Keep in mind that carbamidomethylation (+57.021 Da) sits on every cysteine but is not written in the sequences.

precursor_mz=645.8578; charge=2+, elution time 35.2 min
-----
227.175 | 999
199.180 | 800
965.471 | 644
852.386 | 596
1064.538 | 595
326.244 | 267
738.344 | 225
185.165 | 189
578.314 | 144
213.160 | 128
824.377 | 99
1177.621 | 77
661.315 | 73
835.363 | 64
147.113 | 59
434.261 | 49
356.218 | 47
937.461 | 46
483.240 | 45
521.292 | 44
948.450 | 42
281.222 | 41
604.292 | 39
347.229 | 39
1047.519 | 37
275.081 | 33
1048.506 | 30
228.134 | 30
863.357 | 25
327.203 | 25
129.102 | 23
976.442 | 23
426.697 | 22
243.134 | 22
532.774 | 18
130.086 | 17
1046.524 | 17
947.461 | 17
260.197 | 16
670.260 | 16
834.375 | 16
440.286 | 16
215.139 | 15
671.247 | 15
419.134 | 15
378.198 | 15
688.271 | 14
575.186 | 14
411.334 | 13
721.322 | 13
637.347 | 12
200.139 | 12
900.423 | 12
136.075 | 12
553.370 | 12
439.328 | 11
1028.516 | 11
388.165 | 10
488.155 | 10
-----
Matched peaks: 129.102: y(1)-H2O+; 130.086: y(1)-NH3+; 147.113: y(1)+; 185.165: int. LV-CO; 199.180: a(2)+; 200.139: int. LN-CO; 213.160: int. LV; 227.175: b(2)+; 228.134: int. LN; 260.197: y(2)+; 275.081: int. NC; 326.244: b(3)+; 327.203: int. VLN; 347.229: y(3)+; 388.165: int. LNC; 411.334: a(4)+; 419.134: int. NCGS; 426.697: y(8)++; 434.261: y(4)+; 439.328: b(4)+; 440.286: int. LVLN; 483.240: y(9)++; 521.292: y(5)+; 532.774: y(10)++; 553.370: b(5)+; 578.314: y(6)+; 637.347: parent-NH3++; 721.322: y(7)-NH3+; 738.344: y(7)+; 834.375: y(8)-H2O+; 835.363: y(8)-NH3+; 852.386: y(8)+; 947.461: y(9)-H2O+; 948.450: y(9)-NH3+; 965.471: y(9)+; 1046.524: y(10)-H2O+; 1047.519: y(10)-NH3+; 1064.538: y(10)+; 1177.621: y(11)+
Suggested sequence: ILVLNCGSSSIK
P(correct): 0.99
Calculated monoisotopic mass: 1289.7013 Da
Error: -0.2 ppm
Share of listed intensity explained: 90%
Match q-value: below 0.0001
From protein: Acetate kinase (ackA, A0A1P8JJ29)
Position in protein: 3-14
Order not fixed by the main ion series: none
Likely interfering peptide: IIEIYGPESSGK/2 at m/z 646.84, with 356.218: b(3)+; 378.198: y(4)+; 604.292: y(6)+; 661.315: y(7)+; 824.377: y(8)+; 937.461: y(9)+

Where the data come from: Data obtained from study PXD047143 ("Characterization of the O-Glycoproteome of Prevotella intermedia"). In terms of species, the sample is from Prevotella intermedia ATCC 25611 = DSM 20706. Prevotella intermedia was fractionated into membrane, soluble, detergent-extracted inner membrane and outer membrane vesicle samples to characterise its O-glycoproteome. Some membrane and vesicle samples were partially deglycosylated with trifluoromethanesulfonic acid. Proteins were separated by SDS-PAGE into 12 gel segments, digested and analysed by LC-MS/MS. The protease here was trypsin. Source instrument: Orbitrap Fusion Lumos.